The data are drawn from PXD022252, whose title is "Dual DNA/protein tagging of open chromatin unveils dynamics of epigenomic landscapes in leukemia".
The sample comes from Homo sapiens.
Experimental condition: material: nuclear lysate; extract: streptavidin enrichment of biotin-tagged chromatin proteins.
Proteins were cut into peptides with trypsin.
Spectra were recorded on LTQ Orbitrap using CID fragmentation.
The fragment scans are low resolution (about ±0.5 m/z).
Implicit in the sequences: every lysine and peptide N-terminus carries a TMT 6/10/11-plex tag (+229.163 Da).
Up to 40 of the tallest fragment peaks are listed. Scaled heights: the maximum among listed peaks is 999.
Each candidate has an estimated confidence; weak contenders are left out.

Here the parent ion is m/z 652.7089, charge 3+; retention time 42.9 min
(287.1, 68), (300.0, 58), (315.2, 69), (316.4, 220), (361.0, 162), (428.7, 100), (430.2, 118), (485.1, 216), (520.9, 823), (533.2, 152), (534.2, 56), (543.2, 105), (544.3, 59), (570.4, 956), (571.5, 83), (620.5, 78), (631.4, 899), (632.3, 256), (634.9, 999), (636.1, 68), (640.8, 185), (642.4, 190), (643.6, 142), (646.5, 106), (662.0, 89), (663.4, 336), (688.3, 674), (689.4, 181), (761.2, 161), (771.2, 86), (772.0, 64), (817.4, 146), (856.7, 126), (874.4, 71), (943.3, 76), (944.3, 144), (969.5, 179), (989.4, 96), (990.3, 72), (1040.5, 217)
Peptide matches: {"EAGAGGLAIAVEGPSKA": "confident, 99%"}
Formula: C80[13C]8H148N20[15N]2O27
Calculated mass: 1955.1093 Da
Precursor mass error: -2.3 ppm
Explained intensity: 71%
Backbone bonds with an ion: 7 of 16
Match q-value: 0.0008
Protein: Filamin-A (FLNA, P21333)
Protein positions: 2265-2281
Taxon: Homo sapiens
Observed mass: 1955.105 Da
Cleavage: one end was not made by the enzyme
Order not fixed by the main ion series: E1-A2, G3-A8, P14-A17
Ions assigned:
(287.1, 68) (?), (300.0, 58) (?), (315.2, 69) (?), (316.4, 220) (y4^2), (361.0, 162) (?), (428.7, 100) (b8^2), (430.2, 118) (b2), (485.1, 216) (b9^2 or y8-18^2), (520.9, 823) (b10^2), (533.2, 152) (?), (534.2, 56) (?), (543.2, 105) (?), (544.3, 59) (?), (570.4, 956) (b11^2), (571.5, 83) (?), (620.5, 78) (?), (631.4, 899) (y4), (632.3, 256) (y4 13C), (634.9, 999) (b12^2), (636.1, 68) (?), (640.8, 185) (?), (642.4, 190) (?), (643.6, 142) (?), (646.5, 106) (?), (662.0, 89) (?), (663.4, 336) (b13^2), (688.3, 674) (y5), (689.4, 181) (y5 13C), (761.2, 161) (?), (771.2, 86) (?), (772.0, 64) (?), (817.4, 146) (y6), (856.7, 126) (?), (874.4, 71) (?), (943.3, 76) (?), (944.3, 144) (?), (969.5, 179) (b9), (989.4, 96) (?), (990.3, 72) (?), (1040.5, 217) (b10)